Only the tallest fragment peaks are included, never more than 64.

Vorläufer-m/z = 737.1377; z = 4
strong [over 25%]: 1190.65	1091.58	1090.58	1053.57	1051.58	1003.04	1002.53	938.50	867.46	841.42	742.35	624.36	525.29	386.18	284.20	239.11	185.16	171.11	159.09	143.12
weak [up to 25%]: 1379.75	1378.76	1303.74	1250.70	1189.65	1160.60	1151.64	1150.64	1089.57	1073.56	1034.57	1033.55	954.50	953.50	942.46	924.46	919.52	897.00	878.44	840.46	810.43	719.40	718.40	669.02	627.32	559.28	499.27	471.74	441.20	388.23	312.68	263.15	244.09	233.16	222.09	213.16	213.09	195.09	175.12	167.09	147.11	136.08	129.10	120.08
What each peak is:
mz,ion
120.08,imm. F
159.09,imm. W
175.12,y1
185.16,internal VL-28
213.09,internal PD
213.16,internal VL
239.11,b2
244.09,internal QD
263.15,y4^2+
284.20,internal VLA
312.68,y5^2+
386.18,b3
388.23,y3
441.20,internal PDLD
471.74,b8^2+
499.27,b4
525.29,y4
624.36,y5
627.32,b5
742.35,b6
810.43,y6
841.42,b7
867.46,y7
924.46,b25^3+
938.50,y8
942.46,b8
1002.53,y18^2+
1003.04,y18^2+ iso1
1034.57,y9-17
1051.58,y9
1150.64,y10
1151.64,y10 iso1
1378.76,y12
1379.75,y12 iso1
Best match: THFIQDVTPDLDGKEVVLAGWVHNVR
Estimated confidence: 99%
Modifications: none; Chemical formula: C133H205N37O39; Monoisotopic mass: 2944.5195 Da; Order not shown by the fragments: T1-H2, P9-K14, E15-V16, N24-V25

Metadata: Conditions of this sample: organism: Metallosphaera javensis and Candidatus Micrarchaeota ARM-1; material: whole cells; treatment: co-culture with symbiont ARM-1. Protein cleavage by trypsin. Mass spectrometer: Orbitrap Exploris 480. Fragmentation method: HCD.